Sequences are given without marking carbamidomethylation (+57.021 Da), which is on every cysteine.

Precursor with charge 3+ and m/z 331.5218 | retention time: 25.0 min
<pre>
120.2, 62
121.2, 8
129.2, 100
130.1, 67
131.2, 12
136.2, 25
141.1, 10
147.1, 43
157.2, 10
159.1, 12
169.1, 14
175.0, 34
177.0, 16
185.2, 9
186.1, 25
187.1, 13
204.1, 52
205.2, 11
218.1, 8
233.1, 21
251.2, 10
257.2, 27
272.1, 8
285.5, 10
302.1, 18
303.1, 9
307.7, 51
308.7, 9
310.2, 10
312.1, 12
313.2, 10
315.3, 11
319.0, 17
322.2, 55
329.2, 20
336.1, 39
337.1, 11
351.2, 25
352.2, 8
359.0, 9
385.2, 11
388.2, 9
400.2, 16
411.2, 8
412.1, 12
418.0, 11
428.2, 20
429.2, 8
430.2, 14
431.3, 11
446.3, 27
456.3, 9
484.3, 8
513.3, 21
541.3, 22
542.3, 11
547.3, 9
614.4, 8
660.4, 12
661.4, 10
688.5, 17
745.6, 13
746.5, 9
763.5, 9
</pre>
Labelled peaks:
y1-H2O: 129.2
imm F: 120.2
y2: 204.1
y1: 147.1
y8^2: 446.3
y2-H2O: 186.1
y3: 351.2
b4: 430.2
b2: 159.1
y7^2: 418.0
y3 13C: 352.2
Assignment: TGDRVLFGK
Chance of being right: 99%
Mods: none; Chemical formula: C44H73N13O13; Calculated monoisotopic mass: 991.5451 Da; Mass error: -1.5 ppm; Bonds covered: 6 of 8; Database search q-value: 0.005; From protein: Co-chaperonin GroES (groES, B7KWC2); Order taken from the database: D3-R4, V5-L6

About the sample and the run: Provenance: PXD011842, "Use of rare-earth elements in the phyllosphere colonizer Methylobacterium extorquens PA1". In terms of species, the sample is from Methylorubrum extorquens PA1. Sample conditions: strain: PA1; material: bacterial cells. Cleavage enzyme: trypsin. The instrument in this experiment was Orbitrap Fusion; ions were fragmented by HCD. The fragment scans are low resolution (about ±0.5 m/z).